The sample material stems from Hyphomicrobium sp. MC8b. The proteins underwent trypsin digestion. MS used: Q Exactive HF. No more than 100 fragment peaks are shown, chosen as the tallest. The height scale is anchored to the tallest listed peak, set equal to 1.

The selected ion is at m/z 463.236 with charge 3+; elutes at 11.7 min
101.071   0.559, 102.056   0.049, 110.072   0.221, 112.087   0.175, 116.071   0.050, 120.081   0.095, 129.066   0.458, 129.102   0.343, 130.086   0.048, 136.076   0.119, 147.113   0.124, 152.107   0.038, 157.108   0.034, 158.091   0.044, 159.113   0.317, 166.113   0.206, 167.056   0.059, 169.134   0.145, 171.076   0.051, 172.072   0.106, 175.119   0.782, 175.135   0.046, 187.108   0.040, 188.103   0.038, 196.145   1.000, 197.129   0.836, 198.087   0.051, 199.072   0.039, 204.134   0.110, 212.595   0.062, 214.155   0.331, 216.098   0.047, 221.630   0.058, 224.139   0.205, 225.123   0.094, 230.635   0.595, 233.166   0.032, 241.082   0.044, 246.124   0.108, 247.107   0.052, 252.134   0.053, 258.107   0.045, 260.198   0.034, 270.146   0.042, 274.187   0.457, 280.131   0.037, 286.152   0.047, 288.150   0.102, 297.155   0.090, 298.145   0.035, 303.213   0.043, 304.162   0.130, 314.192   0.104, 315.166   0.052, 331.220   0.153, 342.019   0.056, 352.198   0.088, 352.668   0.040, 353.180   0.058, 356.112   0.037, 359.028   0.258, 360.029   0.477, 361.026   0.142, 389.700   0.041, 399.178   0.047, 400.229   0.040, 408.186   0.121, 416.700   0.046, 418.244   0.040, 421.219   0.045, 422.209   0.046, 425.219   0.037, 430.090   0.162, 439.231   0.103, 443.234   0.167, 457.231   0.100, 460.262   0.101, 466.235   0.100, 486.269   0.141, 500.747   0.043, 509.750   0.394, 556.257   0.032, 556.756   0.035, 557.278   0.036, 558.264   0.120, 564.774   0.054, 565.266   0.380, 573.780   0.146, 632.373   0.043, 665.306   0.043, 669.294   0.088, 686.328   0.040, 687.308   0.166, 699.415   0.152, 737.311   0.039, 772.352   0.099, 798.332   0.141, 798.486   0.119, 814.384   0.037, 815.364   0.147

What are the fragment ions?
y1 175.119, y2 331.220, y2²⁺ 166.113, y3 460.262, y3²⁺ 230.635, y4²⁺ 288.150, y5²⁺ 352.668, y6²⁺ 416.700, y7²⁺ 466.235, y8²⁺ 509.750, y9²⁺ 573.780, y1-H2O 157.108, y1-NH3 158.091, y2-NH3 314.192, y3-NH3 443.234, y3-H2O²⁺ 221.630, y4-H2O 557.278, y4-NH3 558.264, y5-H2O 686.328, y5-NH3 687.308, y6-H2O 814.384, y6-NH3 815.364, y6-NH3²⁺ 408.186, y8-H2O²⁺ 500.747, y9-H2O²⁺ 564.774, y9-NH3²⁺ 565.266, b2-H2O 224.139, b2-NH3 225.123, b3-H2O 352.198, b3-NH3 353.180, b4-H2O 439.231, a1 101.071, a2 214.155, p-H2O³⁺ 457.231, int. SV-CO 159.113, int. SV 187.108, int. QS-CO 188.103, int. QS-H2O 198.087, int. QS 216.098, int. QE 258.107, int. ER 286.152, int. QSV-H2O 297.155, int. QSV 315.166, E immonium 102.056, R-NH3 immonium 112.087

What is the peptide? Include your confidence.
* QIQSVQEDERR	99%

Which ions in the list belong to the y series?
y1, y2, y3, y4, y5, y6, y7, y8 and y9.

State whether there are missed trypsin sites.
Number missed: 1, directly after R10.

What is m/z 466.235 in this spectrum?
At m/z 466.235: y7²⁺, corresponding to the last 7 residues (VQEDERR), charge 2+.